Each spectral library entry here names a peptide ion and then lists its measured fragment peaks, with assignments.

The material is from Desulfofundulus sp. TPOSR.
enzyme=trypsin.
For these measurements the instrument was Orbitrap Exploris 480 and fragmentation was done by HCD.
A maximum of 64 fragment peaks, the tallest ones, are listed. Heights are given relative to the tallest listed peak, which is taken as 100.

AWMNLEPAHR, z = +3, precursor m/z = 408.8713
102.055 21 imm. E
104.053 20 imm. M
110.072 3 imm. H
112.087 2 imm. R-NH3
120.081 4
129.102 2
130.066 3
132.081 16
159.093 10 imm. W
170.061 2
175.119 11 y1
185.107 2
187.087 26
200.140 7 int(NL-CO)
201.070 3
215.139 2 int(LE-CO)
218.098 3 int(MN-CO)
228.136 5 int(NL)
229.064 3
230.130 27 a2
240.638 15 y4++
243.135 3 int(LE)
246.092 21 int(MN)
258.124 27 b2
290.133 2 int(WM-CO)
295.153 2 y2-NH3
296.158 2 y5-H2O++
306.158 2 int(PAH)
312.180 7 y2
314.155 3
318.127 2 int(WM)
357.179 3 int(NLE)
359.176 8 int(MNL)
379.518 2
383.216 9 y3
392.217 2
406.242 2
418.727 2 y7++
432.170 3 int(WMN)
443.196 3
455.767 2
463.244 5 y4-NH3
466.236 2
480.269 100 y4
480.337 2
483.247 2
483.745 3
484.246 5 y8++
503.208 4 b4
556.779 17
562.268 2
569.274 2
571.275 2
589.310 4
591.305 5 y5-H2O
609.312 19 y5
616.292 4 b5
702.430 2
704.390 2 y6-H2O
722.398 14 y6
819.420 2 y7-NH3
836.443 12 y7
847.403 5
967.473 2 y8
Assignment confidence: very high, 99%

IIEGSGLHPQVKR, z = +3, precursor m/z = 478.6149
110.072 15 imm. H
120.081 6
129.103 23
131.082 9
136.076 9
138.056 5
147.113 7
157.133 5
158.095 5 y1-NH3
159.077 6
171.113 4
175.120 18 y1
185.130 7
185.166 41
193.098 7
199.182 48 a2
204.087 7
213.161 9
215.139 6
221.093 6
226.119 13
227.176 10 b2
241.135 9
244.166 16
258.161 13
309.158 4
340.161 5
360.201 11
382.732 8 y6++
398.208 6
419.899 9
425.901 11
446.208 5
452.231 4
460.233 12
467.784 7 y8++
469.242 4
469.767 6
470.254 13
472.593 4
511.295 7 y9++
539.811 21 y10++
559.307 10
573.312 9
574.301 6
581.272 9
589.820 5
595.329 22 y11-H2O++
604.334 57 y11++
616.343 13
627.398 56 y5
630.343 10
638.342 12
660.873 19 y12++
688.331 5
694.363 4
730.381 22
744.389 13
745.364 100
764.464 15 y6
765.453 7
841.420 4
843.425 8
858.433 16
Assignment confidence: very high, 99%

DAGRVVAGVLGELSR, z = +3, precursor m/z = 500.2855
120.082 6
129.103 9
159.077 8 a2
175.120 7 y1
262.152 8 y2
271.138 6
275.091 5
285.675 6
285.787 5
337.696 10 y6++
361.156 5
375.239 8 y3
399.239 9
470.698 5
504.279 11 y4
545.311 10
561.300 100 y5
598.340 7 b6
658.385 16
669.363 8 b7
674.383 43 y6
726.391 52 b8
797.466 26 a9
825.463 51 b9
902.498 7
Assignment confidence: very high, 99%

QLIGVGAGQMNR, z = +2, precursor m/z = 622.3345
101.072 2 a1
110.073 2
129.103 7
130.088 1
136.078 2
143.118 3
147.113 3
171.115 2
175.120 5 y1
185.093 1
187.108 10
196.145 4
197.129 4
213.088 3
214.156 11 a2
215.103 3
224.140 4 b2-H2O
234.148 2
242.151 7 b2
310.141 6
310.216 1
337.226 1 b3-H2O
338.208 4 b3-NH3
348.189 2
355.234 3 b3
361.200 3
394.247 1 b4-H2O
395.230 5 b4-NH3
448.255 2
456.768 58
461.249 2
466.304 1
467.239 11
506.761 2
507.249 3
511.255 3
515.765 100
520.277 2
596.297 1
604.817 1
605.286 6 y5
612.846 1
613.328 11 prec-H2O++
617.289 1
676.322 4 y6
683.333 3
716.314 1 y7-NH3
721.390 19
733.344 25 y7
738.413 2
739.852 2
740.360 3
797.386 3
832.417 5 y8
836.415 5
884.413 3
889.435 24 y9
895.497 1
902.426 2
933.471 20
955.457 1
1002.521 17 y10
1030.527 10
1069.522 1
Assignment confidence: very high, 99%